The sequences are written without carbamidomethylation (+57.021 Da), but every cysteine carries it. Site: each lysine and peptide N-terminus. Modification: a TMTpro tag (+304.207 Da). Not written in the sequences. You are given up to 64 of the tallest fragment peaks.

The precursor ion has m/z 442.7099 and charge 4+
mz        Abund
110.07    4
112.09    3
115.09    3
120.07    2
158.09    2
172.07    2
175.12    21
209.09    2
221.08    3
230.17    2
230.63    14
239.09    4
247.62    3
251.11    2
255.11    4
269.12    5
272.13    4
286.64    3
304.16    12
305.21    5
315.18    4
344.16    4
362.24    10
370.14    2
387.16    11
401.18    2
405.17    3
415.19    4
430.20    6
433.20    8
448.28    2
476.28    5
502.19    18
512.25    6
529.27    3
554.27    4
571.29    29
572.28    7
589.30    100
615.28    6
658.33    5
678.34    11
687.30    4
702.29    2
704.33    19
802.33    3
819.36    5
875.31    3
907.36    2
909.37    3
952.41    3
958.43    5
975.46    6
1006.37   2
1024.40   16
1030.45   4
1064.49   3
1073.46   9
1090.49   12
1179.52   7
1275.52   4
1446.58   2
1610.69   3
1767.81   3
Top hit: GNSDDRDN[Deamidated]ERER
Conf.: high
Not ruled out: none
Molecular formula: C61[13C]7H111N23[15N]2O30 | Calculated mass: 1766.8104 Da | Bonds covered: 10 of 11 | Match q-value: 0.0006 | Protein: Paternally-expressed gene 3 protein (Peg3, Q3URU2) | Taxon: Mus musculus | Residues whose order the peaks leave open: S3-D4
Identified fragments:
112.09	immonium R-NH3
158.09	y(1)-NH3
175.12	y(1)
230.63	y(3)²⁺
272.13	int. DR
286.64	y(4)-NH3²⁺
304.16	y(2)
305.21	tag ion
344.16	y(5)-NH3²⁺
362.24	b(1)
387.16	int. DDR
401.18	y(6)-H2O²⁺
415.19	int. ERE
448.28	a(2)
476.28	b(2)
502.19	int. DDRD
571.29	y(4)-H2O
572.28	y(4)-NH3
589.30	y(4)
678.34	b(4)
687.30	y(5)-NH3
704.33	y(5)
802.33	y(6)-NH3
819.36	y(6)
958.43	y(7)-NH3
975.46	y(7)
1064.49	b(7)
1073.46	y(8)-NH3
1090.49	y(8)
1179.52	b(8)
1275.52	y(10)-NH3
1767.81	p

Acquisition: Source species: Mus musculus. Conditions of this sample: material: chondrocytes; extract: total protein (unenriched); fraction: 12. Digested with trypsin. Instrument of acquisition: Orbitrap Fusion Lumos.